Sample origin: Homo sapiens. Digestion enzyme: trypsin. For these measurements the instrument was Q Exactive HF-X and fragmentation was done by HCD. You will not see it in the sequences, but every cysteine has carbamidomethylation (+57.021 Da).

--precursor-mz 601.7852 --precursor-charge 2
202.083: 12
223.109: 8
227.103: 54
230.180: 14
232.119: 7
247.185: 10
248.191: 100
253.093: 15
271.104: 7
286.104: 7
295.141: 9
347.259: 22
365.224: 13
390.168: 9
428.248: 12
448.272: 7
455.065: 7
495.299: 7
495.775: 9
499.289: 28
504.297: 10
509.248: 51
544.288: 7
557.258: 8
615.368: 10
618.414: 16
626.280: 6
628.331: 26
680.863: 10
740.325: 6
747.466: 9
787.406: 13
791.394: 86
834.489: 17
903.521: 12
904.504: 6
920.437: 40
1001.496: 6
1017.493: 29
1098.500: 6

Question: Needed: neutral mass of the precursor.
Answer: 1201.556 Da; that is (m/z − 1.00728) times 2.

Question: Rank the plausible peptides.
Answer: NSS(ph)SESAIVPK(+4)
P(correct): 95%

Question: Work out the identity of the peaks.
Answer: 248.191 = y2; 347.259 = y3; 618.414 = y6; 834.489 = y8; 1001.496 = y9; 202.083 = b2; 230.180 = y2-H2O; 365.224 = y7-H2O^2+; 495.775 = y10-H3PO4^2+; 271.104 = b3-H3PO4

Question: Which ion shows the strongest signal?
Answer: Ion: y2. m/z: 248.191. Corresponds to the last 2 residues (PK), charge 1+.

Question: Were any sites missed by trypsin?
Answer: No.

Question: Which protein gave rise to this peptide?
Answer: Intermembrane lipid transfer protein VPS13D (VPS13D, Q5THJ4), residues 2433 to 2443.